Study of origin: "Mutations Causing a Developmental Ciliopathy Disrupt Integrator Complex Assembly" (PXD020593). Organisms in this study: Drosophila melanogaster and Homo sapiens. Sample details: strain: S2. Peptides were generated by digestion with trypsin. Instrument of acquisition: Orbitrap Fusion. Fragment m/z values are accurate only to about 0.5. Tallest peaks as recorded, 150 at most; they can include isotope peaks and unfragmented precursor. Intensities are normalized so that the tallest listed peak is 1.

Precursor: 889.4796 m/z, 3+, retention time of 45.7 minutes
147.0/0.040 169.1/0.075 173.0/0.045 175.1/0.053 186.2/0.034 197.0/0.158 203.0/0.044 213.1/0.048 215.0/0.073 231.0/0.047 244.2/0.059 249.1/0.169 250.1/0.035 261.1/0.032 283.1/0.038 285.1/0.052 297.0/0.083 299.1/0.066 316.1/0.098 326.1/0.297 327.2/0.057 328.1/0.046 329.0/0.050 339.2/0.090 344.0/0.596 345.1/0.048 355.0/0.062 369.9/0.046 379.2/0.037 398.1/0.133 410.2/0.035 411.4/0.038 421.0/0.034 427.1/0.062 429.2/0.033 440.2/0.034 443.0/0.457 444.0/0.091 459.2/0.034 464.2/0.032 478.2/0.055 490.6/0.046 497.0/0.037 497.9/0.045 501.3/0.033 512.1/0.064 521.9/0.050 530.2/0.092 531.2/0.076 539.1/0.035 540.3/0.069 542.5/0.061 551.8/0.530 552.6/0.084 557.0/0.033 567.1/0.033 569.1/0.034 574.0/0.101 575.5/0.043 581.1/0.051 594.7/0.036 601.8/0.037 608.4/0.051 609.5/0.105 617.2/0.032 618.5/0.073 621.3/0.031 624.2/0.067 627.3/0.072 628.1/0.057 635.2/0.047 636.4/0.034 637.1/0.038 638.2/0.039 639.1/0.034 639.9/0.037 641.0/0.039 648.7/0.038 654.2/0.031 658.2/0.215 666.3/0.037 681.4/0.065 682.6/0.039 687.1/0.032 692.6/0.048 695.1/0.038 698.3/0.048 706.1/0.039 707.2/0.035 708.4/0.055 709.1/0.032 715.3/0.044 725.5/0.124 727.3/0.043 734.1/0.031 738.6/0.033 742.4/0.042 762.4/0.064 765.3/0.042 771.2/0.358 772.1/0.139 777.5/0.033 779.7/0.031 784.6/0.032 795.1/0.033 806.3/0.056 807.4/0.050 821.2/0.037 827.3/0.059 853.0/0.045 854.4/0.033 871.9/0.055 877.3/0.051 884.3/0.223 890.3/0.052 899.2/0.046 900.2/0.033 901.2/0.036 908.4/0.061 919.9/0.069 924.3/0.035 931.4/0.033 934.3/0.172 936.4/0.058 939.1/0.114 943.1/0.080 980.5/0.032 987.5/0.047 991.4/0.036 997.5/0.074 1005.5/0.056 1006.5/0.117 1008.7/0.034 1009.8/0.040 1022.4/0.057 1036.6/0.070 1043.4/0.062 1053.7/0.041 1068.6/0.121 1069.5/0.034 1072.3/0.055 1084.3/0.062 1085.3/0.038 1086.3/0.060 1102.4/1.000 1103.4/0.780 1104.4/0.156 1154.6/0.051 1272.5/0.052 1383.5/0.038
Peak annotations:
y1	147.0
y7	806.3
y8	877.3
y9	934.3
y11	1102.4
y11^2	551.8
y13	1272.5
b2	215.0
b3	344.0
b4	443.0
b5	530.2
b6	658.2
b7	771.2
b8	884.3
b9	997.5
b10	1068.6
y5-NH3	574.0
b2-H2O	197.0
b3-H2O	326.1
a3	316.1
b4 13C	444.0
b7 13C	772.1
b10 13C	1069.5
y11 13C	1103.4
Best hit: [Acetyl]-ATEVSQLLLAVVQGIPAGATNDDLTK, probability 99%
Chemical formula: C116H196N30O41
Precursor error: -0.2 ppm